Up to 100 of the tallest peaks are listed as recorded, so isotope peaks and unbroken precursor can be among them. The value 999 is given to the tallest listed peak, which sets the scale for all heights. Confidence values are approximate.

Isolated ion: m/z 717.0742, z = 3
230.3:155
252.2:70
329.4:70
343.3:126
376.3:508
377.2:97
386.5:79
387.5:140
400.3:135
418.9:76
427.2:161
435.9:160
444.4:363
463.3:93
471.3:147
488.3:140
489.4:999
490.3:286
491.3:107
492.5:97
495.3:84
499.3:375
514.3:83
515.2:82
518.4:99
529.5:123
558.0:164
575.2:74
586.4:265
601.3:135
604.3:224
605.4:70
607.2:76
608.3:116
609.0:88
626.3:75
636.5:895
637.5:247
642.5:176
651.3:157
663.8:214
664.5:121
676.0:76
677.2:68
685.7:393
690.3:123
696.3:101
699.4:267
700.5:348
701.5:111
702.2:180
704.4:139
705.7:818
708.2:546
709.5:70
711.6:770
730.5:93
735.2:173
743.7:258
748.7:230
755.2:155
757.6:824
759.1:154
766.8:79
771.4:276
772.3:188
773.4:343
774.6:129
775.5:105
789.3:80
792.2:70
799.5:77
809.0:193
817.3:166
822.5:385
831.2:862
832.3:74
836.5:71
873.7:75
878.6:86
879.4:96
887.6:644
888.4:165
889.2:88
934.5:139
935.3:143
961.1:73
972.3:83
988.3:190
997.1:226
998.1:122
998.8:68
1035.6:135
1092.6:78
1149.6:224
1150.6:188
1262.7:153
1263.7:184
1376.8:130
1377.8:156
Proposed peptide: [+229.1629]-EELVAYTGGINHFIK[+229.1629]
Conf.: 99%
Alternative assignments: none close
Mods: a TMT 6/10/11-plex tag on the N-terminus and a TMT 6/10/11-plex tag on K15; Theoretical neutral mass: 2148.1985 Da; Error: +1.1 ppm; Cleavages seen: 13 of 14; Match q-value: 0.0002; Species: Paratrimastix pyriformis; Neutral mass: 2148.201 Da
Ion assignments: 489.4 is y2; 636.5 is y3; 831.2 is b13++; 757.6 is b12++; 887.6 is y5 or b14++; 376.3 is y1; 444.4 is y5++; 700.5 is b4; 773.4 is y4; 490.3 is y2 isotope; 771.4 is b5; 637.5 is y3 isotope; 1149.6 is b9; 1150.6 is b9 isotope; 558.0 is y8++; 1262.7 is b10; 387.5 is y4++; 488.3 is b2; 934.5 is b6; 601.3 is b3; 1035.6 is b7; 1376.8 is b11; 774.6 is y4 isotope; 529.5 is y7++; 608.3 is y9++; 701.5 is b4 isotope; 518.4 is b7++; 377.2 is y1 isotope; 878.6 is b14-H2O++; 1092.6 is b8; 575.2 is b9++

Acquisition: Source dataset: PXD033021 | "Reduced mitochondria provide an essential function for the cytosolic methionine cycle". Source species: Paratrimastix pyriformis. Recorded for this sample: material: cells; tmt channels: differential centrifugation subcellular fractions (LOPIT). The proteins were cleaved with trypsin. Instrument and fragmentation method: Orbitrap Fusion, CID. Expect fragment mass errors of up to 0.5 m/z.